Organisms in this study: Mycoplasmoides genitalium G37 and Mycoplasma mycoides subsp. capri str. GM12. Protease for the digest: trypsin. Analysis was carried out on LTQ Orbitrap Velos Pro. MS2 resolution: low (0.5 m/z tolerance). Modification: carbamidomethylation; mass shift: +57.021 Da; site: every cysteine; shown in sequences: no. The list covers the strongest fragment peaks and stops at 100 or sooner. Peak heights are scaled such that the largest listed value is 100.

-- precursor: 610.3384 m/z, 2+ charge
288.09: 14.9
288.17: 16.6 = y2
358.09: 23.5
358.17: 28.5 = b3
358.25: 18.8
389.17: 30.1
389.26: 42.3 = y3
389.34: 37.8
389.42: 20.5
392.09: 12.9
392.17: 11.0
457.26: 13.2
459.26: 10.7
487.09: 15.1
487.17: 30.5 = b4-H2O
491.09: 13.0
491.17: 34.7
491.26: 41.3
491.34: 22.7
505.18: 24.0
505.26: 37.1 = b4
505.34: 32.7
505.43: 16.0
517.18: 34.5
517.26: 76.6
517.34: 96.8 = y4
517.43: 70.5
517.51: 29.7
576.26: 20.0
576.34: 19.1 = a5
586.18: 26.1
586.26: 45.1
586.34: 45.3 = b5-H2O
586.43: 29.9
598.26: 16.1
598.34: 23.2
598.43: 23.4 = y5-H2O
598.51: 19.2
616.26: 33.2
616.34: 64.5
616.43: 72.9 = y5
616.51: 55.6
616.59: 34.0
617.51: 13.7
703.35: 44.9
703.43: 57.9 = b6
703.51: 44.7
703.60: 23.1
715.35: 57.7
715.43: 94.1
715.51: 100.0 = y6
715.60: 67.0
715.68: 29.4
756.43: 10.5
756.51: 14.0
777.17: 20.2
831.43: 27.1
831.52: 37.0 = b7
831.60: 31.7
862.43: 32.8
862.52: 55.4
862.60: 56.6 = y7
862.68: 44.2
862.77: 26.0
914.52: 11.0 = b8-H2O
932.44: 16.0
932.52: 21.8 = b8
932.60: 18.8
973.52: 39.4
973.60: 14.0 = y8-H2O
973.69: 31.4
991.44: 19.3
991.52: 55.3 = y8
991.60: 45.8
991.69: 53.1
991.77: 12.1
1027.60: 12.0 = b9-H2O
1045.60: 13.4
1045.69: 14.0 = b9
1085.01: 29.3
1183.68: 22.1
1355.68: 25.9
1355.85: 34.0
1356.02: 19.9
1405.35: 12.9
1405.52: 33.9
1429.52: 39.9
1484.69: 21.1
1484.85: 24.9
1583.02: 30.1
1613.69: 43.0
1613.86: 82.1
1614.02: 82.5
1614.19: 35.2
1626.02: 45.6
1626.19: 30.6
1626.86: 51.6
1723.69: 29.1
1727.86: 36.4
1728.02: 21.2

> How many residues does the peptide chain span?
10 amino acid residues.

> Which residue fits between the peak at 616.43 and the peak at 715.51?
The distance between the peaks is 99.08, which fits the residue mass of valine (V), 99.07.

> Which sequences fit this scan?
1. IDEFVVQTIR - 0.99

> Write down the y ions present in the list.
y2, y3, y4, y5, y6, y7 and y8.

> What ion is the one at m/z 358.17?
The annotation at m/z 358.17 is b3, which stands for the first 3 residues (IDE), charge 1+.